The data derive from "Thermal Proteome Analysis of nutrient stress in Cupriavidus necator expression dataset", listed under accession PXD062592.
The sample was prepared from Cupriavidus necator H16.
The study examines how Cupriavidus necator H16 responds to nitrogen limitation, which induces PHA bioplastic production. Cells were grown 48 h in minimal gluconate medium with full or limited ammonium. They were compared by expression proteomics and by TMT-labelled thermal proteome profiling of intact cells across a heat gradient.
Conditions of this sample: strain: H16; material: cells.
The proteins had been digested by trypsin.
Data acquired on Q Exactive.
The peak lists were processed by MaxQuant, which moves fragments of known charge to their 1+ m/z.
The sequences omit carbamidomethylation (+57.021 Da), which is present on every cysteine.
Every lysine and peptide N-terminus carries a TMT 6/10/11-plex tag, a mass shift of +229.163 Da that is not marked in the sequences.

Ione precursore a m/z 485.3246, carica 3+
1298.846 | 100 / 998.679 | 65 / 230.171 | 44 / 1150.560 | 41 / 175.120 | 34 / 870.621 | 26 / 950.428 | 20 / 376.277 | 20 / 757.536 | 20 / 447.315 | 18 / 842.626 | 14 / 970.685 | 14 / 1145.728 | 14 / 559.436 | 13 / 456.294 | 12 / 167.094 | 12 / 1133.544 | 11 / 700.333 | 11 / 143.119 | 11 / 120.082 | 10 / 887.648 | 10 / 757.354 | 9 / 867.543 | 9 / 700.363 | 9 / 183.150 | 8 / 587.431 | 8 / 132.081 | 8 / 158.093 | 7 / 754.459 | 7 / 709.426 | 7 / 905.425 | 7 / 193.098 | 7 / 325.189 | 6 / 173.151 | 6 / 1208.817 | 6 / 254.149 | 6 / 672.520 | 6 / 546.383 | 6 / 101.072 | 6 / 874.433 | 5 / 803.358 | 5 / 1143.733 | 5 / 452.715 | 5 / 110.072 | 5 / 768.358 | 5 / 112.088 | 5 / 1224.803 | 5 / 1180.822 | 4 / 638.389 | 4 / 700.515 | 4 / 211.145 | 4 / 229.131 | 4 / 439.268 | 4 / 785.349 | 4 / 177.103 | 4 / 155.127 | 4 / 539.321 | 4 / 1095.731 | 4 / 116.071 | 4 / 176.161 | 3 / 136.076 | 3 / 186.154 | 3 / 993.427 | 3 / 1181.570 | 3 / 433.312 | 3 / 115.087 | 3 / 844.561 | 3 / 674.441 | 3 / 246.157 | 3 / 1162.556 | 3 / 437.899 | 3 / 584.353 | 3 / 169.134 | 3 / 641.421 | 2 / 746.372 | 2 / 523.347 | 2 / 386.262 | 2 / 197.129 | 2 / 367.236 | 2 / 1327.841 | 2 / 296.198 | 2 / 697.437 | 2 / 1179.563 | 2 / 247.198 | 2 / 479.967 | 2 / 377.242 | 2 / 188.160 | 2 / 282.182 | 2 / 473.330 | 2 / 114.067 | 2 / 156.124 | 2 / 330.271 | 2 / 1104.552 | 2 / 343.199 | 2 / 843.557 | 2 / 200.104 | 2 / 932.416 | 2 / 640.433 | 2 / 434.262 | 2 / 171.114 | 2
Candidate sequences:
1. KLGLQPIAR - confident
Modified residues: only the fixed ones
Formula: C61[13C]8H122N16[15N]2O15
Calculated mass: 1452.9546 Da
Error: -1.8 ppm
Matched intensity: 39%
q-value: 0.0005
Observed mass: 1452.952 Da
Ions assigned: immonium Q at 101.072, immonium R-NH3 at 112.088, y1-NH3 at 158.093, y1 at 175.120, y2-NH3 at 229.131, intact tag at 230.171, y2 at 246.157, int. PIA at 282.182, y4-NH3 at 439.268, y4 at 456.294, a1 at 559.436, y5 at 584.353, b1 at 587.431, b8++ at 640.433, a2 at 672.520, y6 at 697.437, b2 at 700.515, y7 at 754.459, b3 at 757.536, a4 at 842.626, y8 at 867.543, b4 at 870.621, a5 at 970.685, b5 at 998.679, b6 at 1095.731, a7 at 1180.822, b7 at 1208.817